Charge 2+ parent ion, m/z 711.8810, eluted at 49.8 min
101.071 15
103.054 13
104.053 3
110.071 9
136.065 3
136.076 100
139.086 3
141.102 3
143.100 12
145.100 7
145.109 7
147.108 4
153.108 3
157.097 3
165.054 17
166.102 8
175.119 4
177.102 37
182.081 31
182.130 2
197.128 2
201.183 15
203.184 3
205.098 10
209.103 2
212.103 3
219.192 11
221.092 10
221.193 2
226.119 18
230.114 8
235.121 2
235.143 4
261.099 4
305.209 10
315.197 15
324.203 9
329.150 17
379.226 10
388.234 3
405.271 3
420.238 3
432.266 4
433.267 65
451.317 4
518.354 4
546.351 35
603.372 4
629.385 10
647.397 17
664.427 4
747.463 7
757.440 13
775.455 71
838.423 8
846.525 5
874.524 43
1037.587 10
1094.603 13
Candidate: (+304.21)-QITQVYGFY - 0.99
Formula: C61[13C]7H99N14[15N]O18 | Calculated monoisotopic mass: 1421.7498 Da | Mass error: -1.6 ppm | Share of listed intensity explained: 70% | Cleavages seen: 8 of 8 | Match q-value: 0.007 | Neutral mass: 1421.747 Da | Specificity: one end was not made by the enzyme | Residues whose order the peaks leave open: none
Identified fragments: immonium Y 136.076 | b4 775.455 | b1 433.267 | b5 874.524 | int. GF-CO 177.102 | b2 546.351 | y1 182.081 | b3 647.397 | y2 329.150 | immonium Q 101.071 | b4-H2O 757.440 | b7 1094.603 | whole tag 305.209 | int. GF 205.098 | b3-H2O 629.385 | int. YG 221.092 | b6 1037.587 | int. TQ 230.114 | a4 747.463 | a5 846.525 | a2 518.354 | int. TQ-H2O 212.103 | a1 405.271

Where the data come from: Digestion enzyme: trypsin. Analysis was carried out on Q Exactive.